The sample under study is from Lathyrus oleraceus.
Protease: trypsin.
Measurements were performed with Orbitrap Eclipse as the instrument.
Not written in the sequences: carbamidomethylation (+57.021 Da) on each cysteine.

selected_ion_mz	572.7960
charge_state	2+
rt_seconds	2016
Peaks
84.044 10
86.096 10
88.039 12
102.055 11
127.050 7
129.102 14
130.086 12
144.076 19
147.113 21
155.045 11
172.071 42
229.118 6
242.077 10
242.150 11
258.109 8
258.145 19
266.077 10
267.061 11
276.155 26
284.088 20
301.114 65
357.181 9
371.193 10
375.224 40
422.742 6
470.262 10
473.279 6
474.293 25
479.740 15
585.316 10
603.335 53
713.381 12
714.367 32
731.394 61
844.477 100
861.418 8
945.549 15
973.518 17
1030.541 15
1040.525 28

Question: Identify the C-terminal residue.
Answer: Lysine, K.

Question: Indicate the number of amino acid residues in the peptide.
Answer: Peptide length = 10 residues.

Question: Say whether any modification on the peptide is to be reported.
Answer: No, none.

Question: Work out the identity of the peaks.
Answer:
147.113: y1 +K
276.155: y2 +E
375.224: y3 +V
474.293: y4 +V
603.335: y5 +E
731.394: y6 +Q
844.477: y7 +L
422.742: y7^2+
973.518: y8 +E
1030.541: y9 +G
172.071: b2 +NG
301.114: b3 +E
129.102: y1-H2O
130.086: y1-NH3
258.145: y2-H2O
713.381: y6-H2O
714.367: y6-NH3
155.045: b2-NH3
284.088: b3-NH3
144.076: a2
229.118: internal-EV
242.150: internal-LQ
258.109: internal-QE
371.193: internal-ELQ
470.262: internal-LQEV
84.044: immonium E-H2O
86.096: immonium L/I
102.055: immonium E

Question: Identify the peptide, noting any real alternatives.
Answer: NGELQEVVEK
Match probability: 99%
Alternative assignments: n/a

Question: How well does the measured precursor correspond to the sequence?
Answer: A theoretical m/z of 572.7959 puts the error at +0.2 ppm.